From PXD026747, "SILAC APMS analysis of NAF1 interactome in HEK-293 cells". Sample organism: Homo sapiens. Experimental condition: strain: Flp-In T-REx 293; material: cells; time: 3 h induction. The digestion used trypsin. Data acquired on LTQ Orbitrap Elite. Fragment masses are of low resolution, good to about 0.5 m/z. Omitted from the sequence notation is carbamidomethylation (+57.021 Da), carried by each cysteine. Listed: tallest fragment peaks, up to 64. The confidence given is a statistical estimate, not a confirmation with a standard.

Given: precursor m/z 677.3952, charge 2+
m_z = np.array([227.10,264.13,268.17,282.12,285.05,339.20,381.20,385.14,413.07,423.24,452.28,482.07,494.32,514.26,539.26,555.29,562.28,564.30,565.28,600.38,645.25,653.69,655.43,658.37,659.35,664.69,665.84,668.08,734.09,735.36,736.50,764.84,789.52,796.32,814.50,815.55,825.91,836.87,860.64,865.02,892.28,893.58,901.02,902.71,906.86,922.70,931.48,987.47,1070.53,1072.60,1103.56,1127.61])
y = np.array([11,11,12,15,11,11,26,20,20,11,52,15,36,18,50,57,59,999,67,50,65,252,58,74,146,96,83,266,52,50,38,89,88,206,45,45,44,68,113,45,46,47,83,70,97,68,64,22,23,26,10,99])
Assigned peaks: 282.12 y2; 381.20 y3; 452.28 y4; 494.32 b5; 539.26 y5; 564.30 y11^2; 668.08 precursor-H2O^2; 789.52 y7; 860.64 y8; 931.48 y9; 1072.60 b11; 1127.61 y11
Candidates:
1) ILPVAASYSAVTR[+6.0201] - 99%
Modified residues: a heavy SILAC label on R13; Elemental formula: C55[13C]6H102N16O18; Calculated mass: 1352.7759 Da; Intensity explained: 44%; Backbone bonds with an ion: 8 of 12; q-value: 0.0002; Source protein: Gamma-tubulin complex component 2 (TUBGCP2, Q9BSJ2); Location: 263-275; Protein's organism: Homo sapiens; Observed mass: 1352.776 Da; Residues the ladder does not order: P3-V4, S7-Y8, T12-R13